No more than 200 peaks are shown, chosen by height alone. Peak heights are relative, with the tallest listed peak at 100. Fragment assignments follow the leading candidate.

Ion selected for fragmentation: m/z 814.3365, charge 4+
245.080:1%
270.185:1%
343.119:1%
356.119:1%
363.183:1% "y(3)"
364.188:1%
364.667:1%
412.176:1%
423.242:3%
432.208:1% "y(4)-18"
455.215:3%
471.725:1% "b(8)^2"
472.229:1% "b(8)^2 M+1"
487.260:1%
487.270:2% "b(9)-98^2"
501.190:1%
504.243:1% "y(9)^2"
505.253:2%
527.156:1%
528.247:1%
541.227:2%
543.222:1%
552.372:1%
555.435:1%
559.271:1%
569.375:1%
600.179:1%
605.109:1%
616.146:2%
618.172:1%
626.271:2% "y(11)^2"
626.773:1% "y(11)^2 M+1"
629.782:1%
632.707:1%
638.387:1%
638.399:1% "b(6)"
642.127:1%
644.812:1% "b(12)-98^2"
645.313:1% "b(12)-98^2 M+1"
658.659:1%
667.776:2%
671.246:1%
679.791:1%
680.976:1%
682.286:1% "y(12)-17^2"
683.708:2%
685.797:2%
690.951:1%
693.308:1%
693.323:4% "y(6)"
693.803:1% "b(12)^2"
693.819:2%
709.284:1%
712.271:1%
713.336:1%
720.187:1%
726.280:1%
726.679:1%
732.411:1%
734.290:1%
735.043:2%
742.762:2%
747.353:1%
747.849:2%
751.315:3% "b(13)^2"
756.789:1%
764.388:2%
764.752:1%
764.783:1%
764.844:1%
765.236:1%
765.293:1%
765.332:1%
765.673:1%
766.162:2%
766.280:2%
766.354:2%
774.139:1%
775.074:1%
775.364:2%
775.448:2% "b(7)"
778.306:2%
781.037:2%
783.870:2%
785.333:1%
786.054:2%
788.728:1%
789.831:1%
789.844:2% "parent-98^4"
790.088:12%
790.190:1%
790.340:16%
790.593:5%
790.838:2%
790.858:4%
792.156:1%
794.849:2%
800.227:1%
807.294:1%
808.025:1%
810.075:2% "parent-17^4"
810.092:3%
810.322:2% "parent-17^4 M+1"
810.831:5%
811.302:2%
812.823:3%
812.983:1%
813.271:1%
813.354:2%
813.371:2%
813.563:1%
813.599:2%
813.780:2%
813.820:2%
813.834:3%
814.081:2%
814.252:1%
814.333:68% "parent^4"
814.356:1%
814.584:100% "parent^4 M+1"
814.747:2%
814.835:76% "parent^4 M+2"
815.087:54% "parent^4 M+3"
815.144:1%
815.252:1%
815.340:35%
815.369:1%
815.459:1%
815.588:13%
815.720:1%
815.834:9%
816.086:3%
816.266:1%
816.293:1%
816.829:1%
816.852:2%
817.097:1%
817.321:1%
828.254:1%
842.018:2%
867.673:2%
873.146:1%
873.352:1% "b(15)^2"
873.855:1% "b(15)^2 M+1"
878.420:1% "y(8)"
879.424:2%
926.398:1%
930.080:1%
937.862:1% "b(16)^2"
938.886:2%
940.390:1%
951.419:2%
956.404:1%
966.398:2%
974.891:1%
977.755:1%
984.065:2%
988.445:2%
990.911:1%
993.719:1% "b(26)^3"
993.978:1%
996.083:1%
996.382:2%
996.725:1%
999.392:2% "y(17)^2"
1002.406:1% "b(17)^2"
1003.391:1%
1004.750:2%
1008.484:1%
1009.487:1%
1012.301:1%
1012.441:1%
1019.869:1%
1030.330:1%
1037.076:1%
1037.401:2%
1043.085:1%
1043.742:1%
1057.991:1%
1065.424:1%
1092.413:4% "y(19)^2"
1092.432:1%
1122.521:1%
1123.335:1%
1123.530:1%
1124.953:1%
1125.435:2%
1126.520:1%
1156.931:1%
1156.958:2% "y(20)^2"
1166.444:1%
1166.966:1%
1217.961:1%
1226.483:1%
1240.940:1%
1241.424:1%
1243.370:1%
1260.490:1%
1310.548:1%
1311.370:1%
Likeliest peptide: RLPALSHS[Phospho]EGEEDEDEEEDEGKGWSSEK - 75%; or RLPALS[Phospho]HSEGEEDEDEEEDEGKGWSSEK - 15%
The fragments leave the site open.
Protein: Peregrin (BRPF1, P55201); Position in protein: 455-482; Species: Homo sapiens; Neutral mass: 3253.317 Da

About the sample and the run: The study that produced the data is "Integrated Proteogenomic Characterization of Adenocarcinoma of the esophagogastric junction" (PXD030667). The sample was sourced from Homo sapiens. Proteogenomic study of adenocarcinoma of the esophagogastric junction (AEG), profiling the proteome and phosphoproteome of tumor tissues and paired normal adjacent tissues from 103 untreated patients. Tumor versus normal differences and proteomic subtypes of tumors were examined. Proteins were cut into peptides with trypsin. Mass spectrometer: autoflex.